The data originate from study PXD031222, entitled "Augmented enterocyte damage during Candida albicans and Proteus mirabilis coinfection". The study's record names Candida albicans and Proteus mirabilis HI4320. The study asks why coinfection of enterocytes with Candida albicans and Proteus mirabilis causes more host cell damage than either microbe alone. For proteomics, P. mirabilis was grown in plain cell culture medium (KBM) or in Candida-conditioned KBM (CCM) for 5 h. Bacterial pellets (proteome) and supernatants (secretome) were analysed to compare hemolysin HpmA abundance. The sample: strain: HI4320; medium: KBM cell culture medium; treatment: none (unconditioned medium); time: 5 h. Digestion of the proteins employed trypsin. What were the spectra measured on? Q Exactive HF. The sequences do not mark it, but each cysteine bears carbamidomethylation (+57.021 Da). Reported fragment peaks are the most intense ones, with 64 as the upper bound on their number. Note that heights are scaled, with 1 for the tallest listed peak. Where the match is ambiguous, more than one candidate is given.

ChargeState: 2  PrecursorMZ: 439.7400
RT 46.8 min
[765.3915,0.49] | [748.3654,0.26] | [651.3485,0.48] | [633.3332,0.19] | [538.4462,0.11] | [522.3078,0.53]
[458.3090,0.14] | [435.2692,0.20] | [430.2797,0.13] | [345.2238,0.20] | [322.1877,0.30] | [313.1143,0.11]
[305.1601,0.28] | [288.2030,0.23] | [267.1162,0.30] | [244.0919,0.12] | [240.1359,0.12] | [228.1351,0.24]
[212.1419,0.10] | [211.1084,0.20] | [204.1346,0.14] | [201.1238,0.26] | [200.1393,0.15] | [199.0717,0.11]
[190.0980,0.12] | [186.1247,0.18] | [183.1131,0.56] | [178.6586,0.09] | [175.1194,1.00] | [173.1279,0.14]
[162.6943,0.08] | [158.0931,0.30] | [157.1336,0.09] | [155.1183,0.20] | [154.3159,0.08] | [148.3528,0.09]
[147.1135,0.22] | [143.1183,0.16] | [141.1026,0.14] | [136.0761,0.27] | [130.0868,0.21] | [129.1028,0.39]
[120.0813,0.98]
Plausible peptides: {"LNESLFR": "confident, 99%"}
Calculated mass: 877.4658 Da | Mass error: -0.4 ppm | Intensity explained: 62% | Cleavages seen: 6 of 6 | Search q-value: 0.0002 | From protein: Membrane protein (PMI3104, B4F0R8) | Location: 294-300 | Protein's organism: Proteus mirabilis
Matched peaks:
175.1194: y_1
322.1877: y_2
435.2692: y_3
522.3078: y_4
651.3485: y_5
765.3915: y_6
228.1351: b_2
158.0931: y_1-17
305.1601: y_2-17
633.3332: y_5-18
748.3654: y_6-17
211.1084: b_2-17
200.1393: a_2
173.1279: int SL-28
183.1131: int SL-18
201.1238: int SL
244.0919: int NE
120.0813: Imm-F